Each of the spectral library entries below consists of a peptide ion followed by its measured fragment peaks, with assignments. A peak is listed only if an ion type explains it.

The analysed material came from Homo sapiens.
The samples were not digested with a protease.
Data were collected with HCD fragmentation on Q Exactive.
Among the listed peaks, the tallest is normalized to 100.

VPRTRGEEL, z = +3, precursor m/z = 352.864
```text
- 112.087 3 imm(R-NH3)
- 132.102 36 y1
- 197.129 5 b2
- 243.134 5 y2-H2O
- 305.693 3 b5²⁺
- 334.204 4 b6²⁺
- 398.725 47 b7²⁺
- 430.731 3 y7²⁺
- 454.242 12 b8-H2O²⁺
- 463.245 100 b8²⁺
- 470.254 52 y8-H2O²⁺
- 479.259 98 y8²⁺
- 779.416 2 b7-NH3
```
Match confidence: 99%